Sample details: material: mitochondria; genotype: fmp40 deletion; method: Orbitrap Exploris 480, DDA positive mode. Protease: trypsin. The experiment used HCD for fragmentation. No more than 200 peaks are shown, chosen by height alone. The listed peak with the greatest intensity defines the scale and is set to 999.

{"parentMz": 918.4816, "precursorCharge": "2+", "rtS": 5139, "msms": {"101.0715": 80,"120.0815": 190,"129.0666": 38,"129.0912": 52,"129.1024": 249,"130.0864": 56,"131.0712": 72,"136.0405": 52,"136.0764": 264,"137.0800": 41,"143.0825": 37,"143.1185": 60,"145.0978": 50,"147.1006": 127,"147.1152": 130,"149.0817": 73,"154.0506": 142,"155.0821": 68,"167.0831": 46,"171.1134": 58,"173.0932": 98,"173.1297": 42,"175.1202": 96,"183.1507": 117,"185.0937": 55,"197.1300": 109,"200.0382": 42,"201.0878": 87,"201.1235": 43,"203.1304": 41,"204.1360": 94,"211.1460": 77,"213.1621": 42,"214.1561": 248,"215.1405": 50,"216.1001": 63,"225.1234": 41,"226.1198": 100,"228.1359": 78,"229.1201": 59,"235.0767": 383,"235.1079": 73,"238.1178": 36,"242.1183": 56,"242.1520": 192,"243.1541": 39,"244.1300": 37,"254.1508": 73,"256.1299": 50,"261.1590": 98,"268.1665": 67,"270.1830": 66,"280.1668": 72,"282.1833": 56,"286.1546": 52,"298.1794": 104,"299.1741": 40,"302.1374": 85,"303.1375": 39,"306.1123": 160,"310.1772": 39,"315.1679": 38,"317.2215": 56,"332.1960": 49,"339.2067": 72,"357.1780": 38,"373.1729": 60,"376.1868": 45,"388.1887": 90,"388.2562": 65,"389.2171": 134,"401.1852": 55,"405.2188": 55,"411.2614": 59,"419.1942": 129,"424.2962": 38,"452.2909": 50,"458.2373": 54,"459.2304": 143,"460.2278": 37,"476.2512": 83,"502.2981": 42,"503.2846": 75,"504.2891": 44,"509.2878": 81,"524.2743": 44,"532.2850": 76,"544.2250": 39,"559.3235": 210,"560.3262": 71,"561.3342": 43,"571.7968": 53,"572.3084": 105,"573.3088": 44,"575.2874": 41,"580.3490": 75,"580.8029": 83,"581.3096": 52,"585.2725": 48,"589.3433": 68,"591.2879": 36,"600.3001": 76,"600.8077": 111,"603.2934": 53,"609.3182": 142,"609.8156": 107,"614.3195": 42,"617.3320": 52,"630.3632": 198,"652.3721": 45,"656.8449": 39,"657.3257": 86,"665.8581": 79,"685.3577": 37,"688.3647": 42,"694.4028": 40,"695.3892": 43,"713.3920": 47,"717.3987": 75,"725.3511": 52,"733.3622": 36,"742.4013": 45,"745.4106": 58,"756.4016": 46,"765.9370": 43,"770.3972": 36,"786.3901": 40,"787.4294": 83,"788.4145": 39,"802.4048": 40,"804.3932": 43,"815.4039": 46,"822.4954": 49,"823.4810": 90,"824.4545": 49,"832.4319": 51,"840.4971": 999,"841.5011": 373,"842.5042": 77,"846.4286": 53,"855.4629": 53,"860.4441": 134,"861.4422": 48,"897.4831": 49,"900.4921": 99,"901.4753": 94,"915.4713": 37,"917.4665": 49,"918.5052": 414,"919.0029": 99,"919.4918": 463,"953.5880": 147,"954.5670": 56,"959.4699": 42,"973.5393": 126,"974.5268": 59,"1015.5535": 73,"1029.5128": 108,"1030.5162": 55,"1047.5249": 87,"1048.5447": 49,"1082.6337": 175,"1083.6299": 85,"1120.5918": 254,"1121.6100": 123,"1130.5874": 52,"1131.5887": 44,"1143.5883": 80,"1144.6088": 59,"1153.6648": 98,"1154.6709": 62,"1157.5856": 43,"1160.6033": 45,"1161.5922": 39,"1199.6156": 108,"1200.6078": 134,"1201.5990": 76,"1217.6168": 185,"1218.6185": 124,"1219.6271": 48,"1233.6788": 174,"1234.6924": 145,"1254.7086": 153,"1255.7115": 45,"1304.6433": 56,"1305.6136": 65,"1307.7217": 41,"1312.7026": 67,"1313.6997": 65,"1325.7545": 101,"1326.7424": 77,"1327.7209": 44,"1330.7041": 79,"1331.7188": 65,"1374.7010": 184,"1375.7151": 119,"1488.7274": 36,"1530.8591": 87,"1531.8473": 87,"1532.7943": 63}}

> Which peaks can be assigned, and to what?
* 120.0815 = imm. F
* 129.1024 = y_1-H2O
* 130.0864 = y_1-NH3
* 147.1152 = y_1
* 204.1360 = y_2
* 235.0767 = b_2
* 306.1123 = b_3
* 317.2215 = y_3
* 388.2562 = y_4
* 503.2846 = y_5
* 504.2891 = y_5 iso1
* 575.2874 = a_6
* 585.2725 = b_6-H2O
* 603.2934 = b_6
* 617.3320 = y_11++
* 652.3721 = b_7-CH4SO
* 717.3987 = y_13++
* 745.4106 = y_7
* 765.9370 = y_14++
* 860.4441 = y_8
* 861.4422 = y_8 iso1
* 973.5393 = y_9
* 1120.5918 = y_10
* 1233.6788 = y_11
* 1234.6924 = y_11 iso1
* 1530.8591 = y_14

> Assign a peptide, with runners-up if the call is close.
SM[Oxidation]APSIIFIDEIDAIGK
Match probability: 99%

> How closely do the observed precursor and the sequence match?
Theoretical m/z 918.4766; mass error +5.4 ppm.

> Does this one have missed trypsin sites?
None.

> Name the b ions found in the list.
b2, b3 and b6.

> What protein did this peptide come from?
Mitochondrial inner membrane m-AAA protease component YTA10 (AFG3, P39925), residues 378 to 394.